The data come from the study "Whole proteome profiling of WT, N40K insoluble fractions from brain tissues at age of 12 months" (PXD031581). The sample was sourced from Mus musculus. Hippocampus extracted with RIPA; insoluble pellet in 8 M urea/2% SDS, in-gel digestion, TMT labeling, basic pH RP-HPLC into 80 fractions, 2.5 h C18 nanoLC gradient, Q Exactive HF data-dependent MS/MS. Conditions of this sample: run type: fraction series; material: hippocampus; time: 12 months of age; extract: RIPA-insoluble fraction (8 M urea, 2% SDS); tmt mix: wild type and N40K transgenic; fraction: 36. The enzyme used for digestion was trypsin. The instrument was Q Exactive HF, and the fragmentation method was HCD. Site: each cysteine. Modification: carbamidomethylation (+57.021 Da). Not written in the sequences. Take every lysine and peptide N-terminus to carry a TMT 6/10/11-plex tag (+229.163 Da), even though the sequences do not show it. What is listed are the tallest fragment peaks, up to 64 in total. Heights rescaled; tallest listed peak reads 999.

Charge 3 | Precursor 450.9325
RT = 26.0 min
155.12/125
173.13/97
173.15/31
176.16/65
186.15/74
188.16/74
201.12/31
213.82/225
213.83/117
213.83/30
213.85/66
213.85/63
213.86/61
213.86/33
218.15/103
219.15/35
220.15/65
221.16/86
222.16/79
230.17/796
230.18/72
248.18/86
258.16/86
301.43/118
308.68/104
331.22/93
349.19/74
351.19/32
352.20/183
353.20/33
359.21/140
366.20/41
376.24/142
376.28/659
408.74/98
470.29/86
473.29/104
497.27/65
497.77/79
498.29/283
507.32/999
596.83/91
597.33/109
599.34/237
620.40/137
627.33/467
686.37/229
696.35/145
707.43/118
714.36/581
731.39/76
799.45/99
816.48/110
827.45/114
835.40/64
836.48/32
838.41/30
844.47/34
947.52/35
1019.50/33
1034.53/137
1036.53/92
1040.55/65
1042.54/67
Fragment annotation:
y1 +K	376.28
y2 +M	507.32
y3 +I	620.40
y4 +S	707.43
y5 +E	836.48
b1 +E	359.21
b2++ +R	258.16
b4 +ES	731.39
b4++	366.20
b5 +I	844.47
b2-NH3	498.29
b3-NH3	627.33
b4-NH3	714.36
b5-NH3	827.45
a1	331.22
a5	816.48
SI-CO internal	173.13
SI internal	201.12
whole tag	230.17
Rank 1: ERESIMK - 99%
Modifications: only the fixed ones
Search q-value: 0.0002